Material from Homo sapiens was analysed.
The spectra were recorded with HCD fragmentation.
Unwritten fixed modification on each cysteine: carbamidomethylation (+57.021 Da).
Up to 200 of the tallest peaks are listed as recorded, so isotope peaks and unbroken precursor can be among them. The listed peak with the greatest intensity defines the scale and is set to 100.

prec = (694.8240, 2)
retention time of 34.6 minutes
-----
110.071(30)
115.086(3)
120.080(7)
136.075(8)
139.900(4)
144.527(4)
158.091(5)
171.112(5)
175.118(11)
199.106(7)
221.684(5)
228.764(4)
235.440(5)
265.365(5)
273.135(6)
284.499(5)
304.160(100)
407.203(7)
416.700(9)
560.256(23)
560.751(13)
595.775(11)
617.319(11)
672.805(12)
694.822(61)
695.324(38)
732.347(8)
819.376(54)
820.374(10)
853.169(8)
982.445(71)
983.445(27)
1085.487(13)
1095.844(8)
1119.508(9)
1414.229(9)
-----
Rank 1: TPAHYSDVVDER (confidence 99%)
Calculated mass: 1387.6368 Da
Error: -2.4 ppm
Intensity explained: 83%
Bond coverage: 8 of 11
Source protein: Putative RNA polymerase II subunit B1 CTD phosphatase RPAP2 (RPAP2, Q8IXW5)
Position in protein: 83-94
Residues the ladder does not order: T1-P2, V8-D10
Peak annotations: 110.07 H immonium, 136.08 Y immonium, 158.09 y1-NH3, 171.11 a2, 175.12 y1, 199.11 b2, 304.16 y2, 407.20 b4, 560.26 y9++, 595.78 y10++, 617.32 y5, 694.82 prec++, 695.32 prec++ isotope, 732.35 y6, 819.38 y7, 820.37 y7 isotope, 982.45 y8, 983.45 y8 isotope, 1085.49 b10, 1119.51 y9